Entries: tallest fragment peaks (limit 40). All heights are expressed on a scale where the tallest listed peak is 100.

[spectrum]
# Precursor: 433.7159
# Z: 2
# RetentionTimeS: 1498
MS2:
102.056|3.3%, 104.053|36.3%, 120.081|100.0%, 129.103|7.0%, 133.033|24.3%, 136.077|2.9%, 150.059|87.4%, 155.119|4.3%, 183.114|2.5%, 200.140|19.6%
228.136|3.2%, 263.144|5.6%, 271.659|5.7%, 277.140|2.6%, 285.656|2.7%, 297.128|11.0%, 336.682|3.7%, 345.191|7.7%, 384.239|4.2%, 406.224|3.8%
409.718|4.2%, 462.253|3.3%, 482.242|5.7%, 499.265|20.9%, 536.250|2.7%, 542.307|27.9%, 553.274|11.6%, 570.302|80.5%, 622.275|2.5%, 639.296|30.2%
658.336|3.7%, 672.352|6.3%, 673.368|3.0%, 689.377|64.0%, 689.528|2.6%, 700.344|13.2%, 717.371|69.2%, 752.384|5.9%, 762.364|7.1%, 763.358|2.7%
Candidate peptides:
- NIRDAFM (99%)
PTMs: none; Calculated mass: 865.4116 Da; Error: +6.5 ppm; Share of listed intensity explained: 85%; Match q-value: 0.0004; Measured neutral mass: 865.417 Da; Residues the ladder does not order: none
Fragment annotation:
120.081,imm F
150.059,y1
570.302,b5
717.371,b6
689.377,a6
104.053,imm M
639.296,y5
542.307,a5
499.265,b4
200.140,a2
700.344,b6-NH3
553.274,b5-NH3
297.128,y2
752.384,y6
482.242,b4-NH3
384.239,b3
228.136,b2
285.656,b5++
277.140,b5-NH3++
622.275,y5-NH3

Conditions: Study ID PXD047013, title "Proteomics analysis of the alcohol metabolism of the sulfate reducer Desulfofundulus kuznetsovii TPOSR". Organism(s): Desulfofundulus sp. TPOSR. Sample conditions: strain: TPOSR (DSM 110707); genome: GCF_011393055.1; material: cells; time: mid-exponential phase. The peptides result from digestion with trypsin. Setup: Orbitrap Exploris 480, HCD.